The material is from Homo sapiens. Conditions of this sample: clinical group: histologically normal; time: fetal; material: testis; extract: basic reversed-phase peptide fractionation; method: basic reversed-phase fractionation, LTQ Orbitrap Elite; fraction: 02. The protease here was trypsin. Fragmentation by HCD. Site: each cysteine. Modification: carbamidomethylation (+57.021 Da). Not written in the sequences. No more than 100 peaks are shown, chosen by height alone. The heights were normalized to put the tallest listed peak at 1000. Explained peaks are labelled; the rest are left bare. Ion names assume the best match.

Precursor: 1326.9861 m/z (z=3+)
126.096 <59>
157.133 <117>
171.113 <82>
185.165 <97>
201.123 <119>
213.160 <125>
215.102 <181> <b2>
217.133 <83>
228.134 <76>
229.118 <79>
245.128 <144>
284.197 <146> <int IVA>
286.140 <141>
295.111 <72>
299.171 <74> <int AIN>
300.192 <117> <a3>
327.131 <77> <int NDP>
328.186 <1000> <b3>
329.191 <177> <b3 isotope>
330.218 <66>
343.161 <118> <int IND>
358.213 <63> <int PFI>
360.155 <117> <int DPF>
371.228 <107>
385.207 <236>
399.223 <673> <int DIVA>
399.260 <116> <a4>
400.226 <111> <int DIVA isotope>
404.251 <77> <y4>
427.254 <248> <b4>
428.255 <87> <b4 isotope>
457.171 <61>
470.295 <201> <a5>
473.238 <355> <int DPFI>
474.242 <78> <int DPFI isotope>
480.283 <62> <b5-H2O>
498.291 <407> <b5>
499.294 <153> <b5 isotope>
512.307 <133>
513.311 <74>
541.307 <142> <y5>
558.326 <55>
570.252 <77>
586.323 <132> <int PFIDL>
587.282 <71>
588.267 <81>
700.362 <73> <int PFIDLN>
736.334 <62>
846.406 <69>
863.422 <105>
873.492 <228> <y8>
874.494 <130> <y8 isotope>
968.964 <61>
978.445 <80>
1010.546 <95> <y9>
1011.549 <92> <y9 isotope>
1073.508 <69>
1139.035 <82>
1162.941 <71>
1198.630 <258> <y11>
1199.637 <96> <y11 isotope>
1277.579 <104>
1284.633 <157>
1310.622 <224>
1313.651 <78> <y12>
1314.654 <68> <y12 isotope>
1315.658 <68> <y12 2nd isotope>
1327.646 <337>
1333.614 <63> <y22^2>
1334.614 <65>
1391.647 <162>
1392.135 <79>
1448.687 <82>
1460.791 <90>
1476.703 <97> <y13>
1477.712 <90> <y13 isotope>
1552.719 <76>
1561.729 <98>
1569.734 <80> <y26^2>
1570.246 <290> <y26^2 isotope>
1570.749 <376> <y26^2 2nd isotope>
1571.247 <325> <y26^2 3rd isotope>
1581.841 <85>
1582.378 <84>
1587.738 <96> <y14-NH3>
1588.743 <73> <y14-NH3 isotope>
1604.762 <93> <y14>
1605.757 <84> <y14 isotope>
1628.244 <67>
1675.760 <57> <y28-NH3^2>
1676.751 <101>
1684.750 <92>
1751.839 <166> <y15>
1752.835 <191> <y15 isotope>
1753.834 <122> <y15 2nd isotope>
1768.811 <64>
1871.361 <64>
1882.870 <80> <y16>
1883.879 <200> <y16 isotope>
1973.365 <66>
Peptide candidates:
- VDIVAINDPFIDLNYMVYMFQYDSTHGKFHGTVK isolated at M+1, 60%
- VDIVAINDPFIDLN(+0.98)YMVYMFQYDSTHGKFHGTVK, 20%
- VDIVAIN(+0.98)DPFIDLNYMVYMFQYDSTHGKFHGTVK, 5%
Protein's organism: Homo sapiens